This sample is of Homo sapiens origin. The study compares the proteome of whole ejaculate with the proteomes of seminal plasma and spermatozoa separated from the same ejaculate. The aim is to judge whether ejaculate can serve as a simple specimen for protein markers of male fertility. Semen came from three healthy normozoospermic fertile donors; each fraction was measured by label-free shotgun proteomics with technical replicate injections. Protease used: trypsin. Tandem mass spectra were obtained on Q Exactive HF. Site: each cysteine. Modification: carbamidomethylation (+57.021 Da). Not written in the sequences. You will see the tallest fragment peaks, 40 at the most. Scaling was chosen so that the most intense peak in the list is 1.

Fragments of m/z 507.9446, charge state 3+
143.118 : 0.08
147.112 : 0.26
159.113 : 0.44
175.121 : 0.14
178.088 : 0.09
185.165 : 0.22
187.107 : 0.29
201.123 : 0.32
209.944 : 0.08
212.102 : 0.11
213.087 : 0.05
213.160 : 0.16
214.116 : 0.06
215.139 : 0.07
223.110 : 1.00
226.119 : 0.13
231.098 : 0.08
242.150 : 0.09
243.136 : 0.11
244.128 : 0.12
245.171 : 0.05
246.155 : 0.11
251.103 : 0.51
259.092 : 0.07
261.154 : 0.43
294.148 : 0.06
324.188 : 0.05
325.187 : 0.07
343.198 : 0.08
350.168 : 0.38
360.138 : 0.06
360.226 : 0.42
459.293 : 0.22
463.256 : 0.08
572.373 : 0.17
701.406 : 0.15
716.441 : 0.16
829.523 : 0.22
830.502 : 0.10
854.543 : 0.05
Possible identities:
1) SYVLQTEELVVNK, 0.99
Formula: C68H112N16O23 | Precursor mass error: +2.2 ppm | Intensity explained: 63% | Bond coverage: 9 of 12 | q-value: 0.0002 | Species: Homo sapiens | Observed mass: 1520.812 Da | Residues whose order the peaks leave open: S1-Y2, Q5-E7
Peak labels: 147.112 -> y1; 185.165 -> int VL-CO; 213.087 -> int TE-H2O; 213.160 -> int VL; 214.116 -> int VN; 223.110 -> a2; 231.098 -> int TE; 242.150 -> int LQ; 244.128 -> y2-NH3; 251.103 -> b2; 259.092 -> int EE; 261.154 -> y2; 343.198 -> y3-NH3; 350.168 -> b3; 360.138 -> int TEE; 360.226 -> y3; 459.293 -> y4; 463.256 -> b4; 572.373 -> y5; 701.406 -> y6